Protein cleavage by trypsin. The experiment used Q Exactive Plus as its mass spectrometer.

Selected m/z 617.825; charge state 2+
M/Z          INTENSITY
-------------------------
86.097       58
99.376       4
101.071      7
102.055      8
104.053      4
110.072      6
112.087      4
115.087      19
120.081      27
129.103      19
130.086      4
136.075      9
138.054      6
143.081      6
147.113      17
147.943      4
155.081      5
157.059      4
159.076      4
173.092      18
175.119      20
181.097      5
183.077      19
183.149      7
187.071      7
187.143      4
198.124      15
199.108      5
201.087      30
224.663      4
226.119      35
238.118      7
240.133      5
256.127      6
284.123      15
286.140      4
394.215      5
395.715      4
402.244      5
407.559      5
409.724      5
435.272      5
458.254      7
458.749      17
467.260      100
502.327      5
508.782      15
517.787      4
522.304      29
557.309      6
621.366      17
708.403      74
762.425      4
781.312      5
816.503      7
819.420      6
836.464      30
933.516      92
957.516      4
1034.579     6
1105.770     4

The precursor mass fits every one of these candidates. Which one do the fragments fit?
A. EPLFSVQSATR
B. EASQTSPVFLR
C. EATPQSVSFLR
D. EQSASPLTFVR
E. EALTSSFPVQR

Result: C, EATPQSVSFLR.

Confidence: 99%
Marked peaks:
467.260 → y8²⁺
933.516 → y8
708.403 → y6
86.097 → Imm-L/I
226.119 → internal PQ
201.087 → b2
836.464 → y7
522.304 → y4
120.081 → Imm-F
175.119 → y1
183.077 → b2-H2O
173.092 → a2
458.749 → y8-NH3²⁺
621.366 → y5
508.782 → y9-H2O²⁺
284.123 → b3-H2O
198.124 → internal PQ-CO
102.055 → a1
101.071 → Imm-Q
458.254 → y8-H2O²⁺
409.724 → y7-H2O²⁺
199.108 → internal TP
181.097 → internal TP-H2O
435.272 → y3
517.787 → y9²⁺
112.087 → Imm-R-NH3